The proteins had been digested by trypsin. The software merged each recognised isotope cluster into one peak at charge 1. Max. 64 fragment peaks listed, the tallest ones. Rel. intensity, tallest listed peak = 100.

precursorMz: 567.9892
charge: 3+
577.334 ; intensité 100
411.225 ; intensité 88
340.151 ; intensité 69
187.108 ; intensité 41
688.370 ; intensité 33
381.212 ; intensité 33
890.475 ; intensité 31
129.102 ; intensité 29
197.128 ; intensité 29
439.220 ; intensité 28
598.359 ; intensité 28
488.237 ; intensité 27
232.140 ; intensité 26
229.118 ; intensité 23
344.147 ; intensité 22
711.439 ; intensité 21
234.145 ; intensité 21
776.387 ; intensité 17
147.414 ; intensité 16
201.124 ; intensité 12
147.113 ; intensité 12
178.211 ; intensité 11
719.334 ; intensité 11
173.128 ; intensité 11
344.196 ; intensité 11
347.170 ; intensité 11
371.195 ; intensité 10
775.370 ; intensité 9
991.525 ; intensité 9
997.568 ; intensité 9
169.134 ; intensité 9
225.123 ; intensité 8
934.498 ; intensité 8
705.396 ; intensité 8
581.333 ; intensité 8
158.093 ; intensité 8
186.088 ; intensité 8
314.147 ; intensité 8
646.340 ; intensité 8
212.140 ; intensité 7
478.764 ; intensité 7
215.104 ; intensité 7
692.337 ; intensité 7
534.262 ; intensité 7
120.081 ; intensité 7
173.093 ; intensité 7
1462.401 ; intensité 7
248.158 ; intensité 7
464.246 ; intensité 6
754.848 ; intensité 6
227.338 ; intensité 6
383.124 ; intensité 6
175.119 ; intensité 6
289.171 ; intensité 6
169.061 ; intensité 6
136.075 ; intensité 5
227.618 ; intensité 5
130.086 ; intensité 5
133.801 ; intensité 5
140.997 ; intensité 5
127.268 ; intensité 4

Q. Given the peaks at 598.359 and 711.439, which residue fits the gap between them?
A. The gap comes to 113.080. The residue that fits is leucine or isoleucine (L/I), residue mass 113.084.

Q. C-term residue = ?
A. Residue: lysine (K).

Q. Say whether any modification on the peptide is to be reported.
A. No reportable modification.

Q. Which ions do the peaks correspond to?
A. 120.081 immonium F; 129.102 y1-H2O; 130.086 y1-NH3; 147.113 y1; 234.145 y2; 289.171 y5++; 314.147 int GQQ; 344.196 y6-H2O++; 371.195 int LEQ; 381.212 y3; 577.334 y5; 581.333 b5-NH3; 598.359 b5; 688.370 y6-NH3; 705.396 y6; 711.439 b6; 890.475 y8; 991.525 y9; 997.568 b9

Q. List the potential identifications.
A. KVLEQLTGQQPVFSK, 99%

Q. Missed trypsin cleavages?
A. The peptide has 1, after K1.

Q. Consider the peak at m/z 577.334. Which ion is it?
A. The ion y5 accounts for m/z 577.334: the last 5 residues (PVFSK), charge 1+.

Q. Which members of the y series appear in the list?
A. y1, y2, y3, y5, y6, y8 and y9.